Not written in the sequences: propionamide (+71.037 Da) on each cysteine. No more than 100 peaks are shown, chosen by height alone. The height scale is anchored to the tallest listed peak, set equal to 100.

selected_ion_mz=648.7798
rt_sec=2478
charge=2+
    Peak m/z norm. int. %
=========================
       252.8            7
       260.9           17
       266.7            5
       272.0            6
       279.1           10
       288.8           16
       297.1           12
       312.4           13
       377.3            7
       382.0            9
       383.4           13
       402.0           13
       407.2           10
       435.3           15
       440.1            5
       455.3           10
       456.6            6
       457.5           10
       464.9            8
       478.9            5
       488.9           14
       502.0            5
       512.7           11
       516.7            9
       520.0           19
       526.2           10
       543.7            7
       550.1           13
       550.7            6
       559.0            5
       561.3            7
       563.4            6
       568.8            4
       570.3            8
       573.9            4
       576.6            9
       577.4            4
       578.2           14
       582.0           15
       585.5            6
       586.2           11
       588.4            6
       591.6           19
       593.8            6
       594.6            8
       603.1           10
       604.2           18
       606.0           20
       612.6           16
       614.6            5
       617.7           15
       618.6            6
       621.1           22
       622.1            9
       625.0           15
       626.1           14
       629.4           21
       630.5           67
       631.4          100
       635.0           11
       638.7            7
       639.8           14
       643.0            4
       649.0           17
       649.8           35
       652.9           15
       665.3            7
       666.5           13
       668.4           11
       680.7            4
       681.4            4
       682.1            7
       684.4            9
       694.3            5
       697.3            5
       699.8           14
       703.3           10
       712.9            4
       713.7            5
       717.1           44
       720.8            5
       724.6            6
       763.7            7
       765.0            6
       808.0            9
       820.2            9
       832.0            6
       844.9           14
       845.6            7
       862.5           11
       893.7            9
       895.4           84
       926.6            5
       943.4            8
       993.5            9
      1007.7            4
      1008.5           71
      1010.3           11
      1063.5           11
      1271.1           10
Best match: NCISNMQMER (prob. 99%)
PTMs: only the fixed ones
Theoretical neutral mass: 1295.5421 Da
Precursor mass error: +2.3 ppm
Explained intensity: 20%
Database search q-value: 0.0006
Measured neutral mass: 1295.545 Da
Order not fixed by the main ion series: N1-C2, S4-N5, E9-R10
Ions assigned:
b2-NH3: 272.0
b3: 402.0
y3: 435.3
y4: 563.4
b5-NH3: 586.2
b5: 603.1
parent-H2O^2: 639.8
y5: 694.3
b7: 862.5
y7: 895.4
b8: 993.5
y8: 1008.5

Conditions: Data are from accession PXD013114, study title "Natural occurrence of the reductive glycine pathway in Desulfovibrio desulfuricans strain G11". The material is from Desulfovibrio falkowii. Recorded for this sample: strain: G11 (DSM 7057); material: cells; medium: heterotrophic (acetate/H2/CO2/sulphate); time: late exponential phase. Enzymatic digestion was performed using trypsin. Acquisition details: instrument LTQ Orbitrap, fragmentation CID. Fragment tolerance: 0.5 m/z.